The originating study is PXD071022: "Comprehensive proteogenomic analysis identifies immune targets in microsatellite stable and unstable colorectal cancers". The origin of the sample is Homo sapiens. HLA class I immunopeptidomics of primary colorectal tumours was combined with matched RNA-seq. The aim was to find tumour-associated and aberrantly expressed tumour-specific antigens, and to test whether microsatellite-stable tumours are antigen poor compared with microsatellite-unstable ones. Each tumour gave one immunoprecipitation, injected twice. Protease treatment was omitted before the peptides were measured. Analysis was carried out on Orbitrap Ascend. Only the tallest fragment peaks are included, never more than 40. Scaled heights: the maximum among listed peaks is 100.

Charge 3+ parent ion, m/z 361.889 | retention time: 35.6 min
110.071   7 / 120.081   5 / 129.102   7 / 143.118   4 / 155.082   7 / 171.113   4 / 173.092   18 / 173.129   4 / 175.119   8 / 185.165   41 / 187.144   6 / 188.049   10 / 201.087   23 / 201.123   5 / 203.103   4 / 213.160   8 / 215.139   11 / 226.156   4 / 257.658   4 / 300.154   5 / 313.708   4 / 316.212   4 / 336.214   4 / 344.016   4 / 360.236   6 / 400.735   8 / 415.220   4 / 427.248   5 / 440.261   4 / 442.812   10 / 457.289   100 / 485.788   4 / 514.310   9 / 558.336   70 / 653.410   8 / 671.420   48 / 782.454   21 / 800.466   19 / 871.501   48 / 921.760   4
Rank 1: LVAEITPKGR [confident]
Modifications: none
Share of listed intensity explained: 85%
Backbone bonds with an ion: 8 of 9
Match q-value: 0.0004
Species: Homo sapiens
Neutral mass: 1082.645 Da
Order not fixed by the main ion series: K8-G9
Matched peaks: 143.118 = internal VA-CO | 171.113 = internal VA | 173.092 = internal AE-CO | 175.119 = y1 | 185.165 = a2 | 187.144 = internal IT-CO | 201.087 = internal AE | 213.160 = b2 | 215.139 = internal IT | 226.156 = internal PK | 300.154 = internal VAE | 336.214 = y6^2 | 360.236 = y3 | 400.735 = y7^2 | 415.220 = internal AEIT | 427.248 = y8-H2O^2 | 440.261 = y4-NH3 | 457.289 = y4 | 485.788 = y9^2 | 558.336 = y5 | 653.410 = y6-H2O | 671.420 = y6 | 782.454 = y7-H2O | 800.466 = y7 | 871.501 = y8